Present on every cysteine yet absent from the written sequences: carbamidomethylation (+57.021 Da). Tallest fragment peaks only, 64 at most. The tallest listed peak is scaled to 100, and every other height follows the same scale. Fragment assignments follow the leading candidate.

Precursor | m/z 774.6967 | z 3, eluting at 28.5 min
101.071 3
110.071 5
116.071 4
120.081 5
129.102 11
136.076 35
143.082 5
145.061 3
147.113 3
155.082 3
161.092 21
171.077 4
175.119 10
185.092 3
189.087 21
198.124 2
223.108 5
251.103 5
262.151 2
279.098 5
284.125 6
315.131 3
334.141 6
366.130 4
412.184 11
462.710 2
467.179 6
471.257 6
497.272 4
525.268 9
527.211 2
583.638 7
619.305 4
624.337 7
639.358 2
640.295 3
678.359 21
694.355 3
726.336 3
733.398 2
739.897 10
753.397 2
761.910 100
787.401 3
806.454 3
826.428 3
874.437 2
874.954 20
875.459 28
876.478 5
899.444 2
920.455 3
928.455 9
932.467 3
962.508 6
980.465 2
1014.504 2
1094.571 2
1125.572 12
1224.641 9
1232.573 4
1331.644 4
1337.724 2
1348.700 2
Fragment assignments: none made
Interpretation: unknown

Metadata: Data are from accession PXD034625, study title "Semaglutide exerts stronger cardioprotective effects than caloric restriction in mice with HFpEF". Sample origin: Mus musculus. The sample: material: blood plasma. Protease used: trypsin. Fragmentation: HCD.